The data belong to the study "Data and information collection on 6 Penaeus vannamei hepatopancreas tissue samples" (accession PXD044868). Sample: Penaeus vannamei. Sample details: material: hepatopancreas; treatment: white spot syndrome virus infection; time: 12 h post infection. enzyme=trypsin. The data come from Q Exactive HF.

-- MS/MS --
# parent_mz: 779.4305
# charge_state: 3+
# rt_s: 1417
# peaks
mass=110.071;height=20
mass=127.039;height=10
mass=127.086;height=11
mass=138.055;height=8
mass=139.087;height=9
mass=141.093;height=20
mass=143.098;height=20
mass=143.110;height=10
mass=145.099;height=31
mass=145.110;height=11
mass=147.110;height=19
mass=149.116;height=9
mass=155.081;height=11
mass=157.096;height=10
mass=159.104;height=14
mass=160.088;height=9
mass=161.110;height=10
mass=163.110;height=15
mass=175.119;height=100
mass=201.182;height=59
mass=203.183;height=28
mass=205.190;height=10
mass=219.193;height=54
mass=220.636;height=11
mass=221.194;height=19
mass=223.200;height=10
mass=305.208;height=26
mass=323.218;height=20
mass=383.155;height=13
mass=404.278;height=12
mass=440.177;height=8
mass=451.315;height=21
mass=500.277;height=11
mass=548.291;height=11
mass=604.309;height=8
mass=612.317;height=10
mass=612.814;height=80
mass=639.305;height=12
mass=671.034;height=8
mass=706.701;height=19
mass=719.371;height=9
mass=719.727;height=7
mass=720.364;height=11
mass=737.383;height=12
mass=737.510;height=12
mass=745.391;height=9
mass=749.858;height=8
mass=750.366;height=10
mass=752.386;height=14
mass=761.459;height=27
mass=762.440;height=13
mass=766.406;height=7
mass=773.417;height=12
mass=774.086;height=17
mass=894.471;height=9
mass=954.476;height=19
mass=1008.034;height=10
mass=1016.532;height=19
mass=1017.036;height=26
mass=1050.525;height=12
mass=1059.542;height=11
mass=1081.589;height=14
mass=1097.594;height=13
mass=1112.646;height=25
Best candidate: [iTRAQ8plex]-K[iTRAQ8plex]YPDNRPHGYPLDR
Certainty: likely, 70%
Ion assignments: 175.12 [y1+] | 500.28 [y4+] | 720.36 [y6+] | 954.48 [y8+] | 612.81 [y10++] | 737.51 [b1+] | 1112.65 [b4+] | 1081.59 [b13++] | 773.42 [parent-H2O+++] | 110.07 [Imm-H]